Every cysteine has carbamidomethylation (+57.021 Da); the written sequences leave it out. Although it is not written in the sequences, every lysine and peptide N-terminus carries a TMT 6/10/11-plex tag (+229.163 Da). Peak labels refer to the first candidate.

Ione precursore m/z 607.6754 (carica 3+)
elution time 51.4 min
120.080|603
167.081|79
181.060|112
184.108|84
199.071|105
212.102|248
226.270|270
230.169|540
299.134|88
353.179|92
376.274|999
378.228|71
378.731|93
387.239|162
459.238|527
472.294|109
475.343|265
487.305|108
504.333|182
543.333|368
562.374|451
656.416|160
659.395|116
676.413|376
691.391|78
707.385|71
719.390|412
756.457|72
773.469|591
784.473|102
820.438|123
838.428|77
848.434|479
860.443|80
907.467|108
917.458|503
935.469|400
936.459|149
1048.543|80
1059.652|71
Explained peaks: 376.274 y1 +K; 475.343 y2 +V; 562.374 y3 +S; 676.413 y4 +N; 773.469 y5 +P; 387.239 y5^2; 459.238 b2 +ND; 719.390 b4 +FI; 848.434 b5 +E; 935.469 b6 +S; 1048.543 b7 +L; 659.395 y4-NH3; 378.228 y5-H2O^2; 917.458 b6-H2O; 691.391 a4; 820.438 a5; 907.467 a6; 184.108 int(PN-CO); 212.102 int(PN); 299.134 int(PNS); 120.080 F immonium; 230.169 tag ion
Matches:
1. NDFIESLPNSVK - confident, 99%
Modified residues: only the fixed ones
Formula: C76[13C]8H135N17[15N]2O25
Theoretical neutral mass: 1820.0086 Da
Error: -2.3 ppm
Explained intensity: 76%
Species: Homo sapiens
Neutral mass: 1820.004 Da
Stretches of unproven order: N1-D2, F3-I4

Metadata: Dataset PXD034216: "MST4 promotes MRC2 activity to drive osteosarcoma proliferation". The sample was prepared from Homo sapiens. Conditions of this sample: strain: SaOS-2; material: osteosarcoma cells; tmt mix: MST4 overexpression and empty vector control, three replicates each. Proteins were cut into peptides with trypsin. The mass spectrometer used was Orbitrap Fusion, with HCD as the fragmentation method.